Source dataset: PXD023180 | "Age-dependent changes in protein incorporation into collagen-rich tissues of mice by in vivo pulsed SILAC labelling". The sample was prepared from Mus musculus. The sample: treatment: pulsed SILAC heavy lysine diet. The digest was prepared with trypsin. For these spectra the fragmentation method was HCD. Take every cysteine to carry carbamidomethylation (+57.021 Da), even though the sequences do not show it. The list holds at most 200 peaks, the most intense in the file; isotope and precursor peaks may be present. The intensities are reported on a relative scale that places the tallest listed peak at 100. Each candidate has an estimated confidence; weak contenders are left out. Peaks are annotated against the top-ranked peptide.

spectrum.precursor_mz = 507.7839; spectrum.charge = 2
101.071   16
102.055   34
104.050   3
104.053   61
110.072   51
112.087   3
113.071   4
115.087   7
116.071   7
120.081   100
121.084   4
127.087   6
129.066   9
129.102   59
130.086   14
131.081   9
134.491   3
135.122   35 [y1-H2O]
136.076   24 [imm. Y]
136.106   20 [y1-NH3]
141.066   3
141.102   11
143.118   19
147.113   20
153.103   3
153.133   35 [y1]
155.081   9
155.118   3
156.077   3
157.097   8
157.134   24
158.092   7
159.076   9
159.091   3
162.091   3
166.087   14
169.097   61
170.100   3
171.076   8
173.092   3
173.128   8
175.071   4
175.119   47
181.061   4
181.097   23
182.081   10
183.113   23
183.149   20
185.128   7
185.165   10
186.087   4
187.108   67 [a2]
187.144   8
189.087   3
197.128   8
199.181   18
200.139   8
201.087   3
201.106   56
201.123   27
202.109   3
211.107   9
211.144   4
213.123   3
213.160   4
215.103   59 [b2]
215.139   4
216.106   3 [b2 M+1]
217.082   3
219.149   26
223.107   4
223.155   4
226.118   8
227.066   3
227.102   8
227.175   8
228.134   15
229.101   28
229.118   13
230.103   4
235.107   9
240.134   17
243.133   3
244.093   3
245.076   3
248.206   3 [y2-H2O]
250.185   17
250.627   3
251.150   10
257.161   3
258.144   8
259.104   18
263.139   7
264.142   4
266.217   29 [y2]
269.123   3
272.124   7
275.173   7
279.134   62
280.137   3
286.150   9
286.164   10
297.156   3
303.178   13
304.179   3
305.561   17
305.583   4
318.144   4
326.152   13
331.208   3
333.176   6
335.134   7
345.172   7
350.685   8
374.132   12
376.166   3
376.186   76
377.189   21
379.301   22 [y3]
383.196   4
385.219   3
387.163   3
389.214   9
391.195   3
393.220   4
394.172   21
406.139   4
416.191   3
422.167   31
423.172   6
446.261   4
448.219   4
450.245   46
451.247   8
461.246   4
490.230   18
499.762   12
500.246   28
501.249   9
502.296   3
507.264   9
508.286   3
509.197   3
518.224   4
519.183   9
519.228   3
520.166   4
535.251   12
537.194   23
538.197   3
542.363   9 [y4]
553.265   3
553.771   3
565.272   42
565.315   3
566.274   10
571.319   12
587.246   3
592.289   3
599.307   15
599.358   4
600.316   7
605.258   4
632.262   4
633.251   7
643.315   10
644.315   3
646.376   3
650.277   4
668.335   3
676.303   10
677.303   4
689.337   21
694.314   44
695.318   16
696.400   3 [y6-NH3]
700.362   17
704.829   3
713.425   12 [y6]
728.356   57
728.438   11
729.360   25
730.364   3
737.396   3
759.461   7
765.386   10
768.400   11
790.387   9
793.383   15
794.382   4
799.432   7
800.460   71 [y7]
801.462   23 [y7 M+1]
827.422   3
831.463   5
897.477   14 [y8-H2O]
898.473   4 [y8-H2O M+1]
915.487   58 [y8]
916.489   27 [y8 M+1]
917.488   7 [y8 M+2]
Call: VDSGNYILK[Label:13C(6)] - firm, 99%
Modifications: a heavy SILAC label on K9
Matched intensity: 20%
Protein: Titin (Ttn, A2ASS6)
Organism: Mus musculus